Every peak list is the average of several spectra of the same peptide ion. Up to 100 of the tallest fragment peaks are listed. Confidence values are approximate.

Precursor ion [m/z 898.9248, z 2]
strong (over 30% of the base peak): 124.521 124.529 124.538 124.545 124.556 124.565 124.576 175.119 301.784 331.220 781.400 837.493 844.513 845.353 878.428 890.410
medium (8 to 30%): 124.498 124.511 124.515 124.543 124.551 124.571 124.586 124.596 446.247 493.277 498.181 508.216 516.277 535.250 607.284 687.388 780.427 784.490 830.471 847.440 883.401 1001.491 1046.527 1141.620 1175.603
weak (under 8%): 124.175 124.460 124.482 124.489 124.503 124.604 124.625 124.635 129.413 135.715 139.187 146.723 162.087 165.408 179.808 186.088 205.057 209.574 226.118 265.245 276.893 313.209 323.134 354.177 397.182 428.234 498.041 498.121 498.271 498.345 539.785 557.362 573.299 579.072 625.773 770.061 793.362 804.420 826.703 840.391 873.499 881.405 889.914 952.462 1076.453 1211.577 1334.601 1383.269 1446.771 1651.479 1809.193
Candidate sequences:
1. QPNGQVWSPQNDDRR 0.90
Molecular formula: C74H113N27O26
Explained intensity: 16%
Backbone bonds with an ion: 5 of 14
From protein: Penicillin-binding protein 1B (mrcB, P02919)
Protein positions: 542-556
Residues whose order the peaks leave open: Q1-P2, N3-G4, Q5-D12
Ion assignments: 175.12 is y1; 226.12 is b2; 313.21 is y2-H2O; 323.13 is b3-NH3; 331.22 is y2; 397.18 is b4; 428.23 is y3-H2O; 446.25 is y3; 508.22 is b5-NH3; 607.28 is b6-NH3; 793.36 is b7-NH3; 883.40 is y7-NH3; 889.91 is precursor-H2O²⁺; 890.41 is precursor-NH3²⁺

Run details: Species sampled: Escherichia coli. Which fragmentation method? HCD.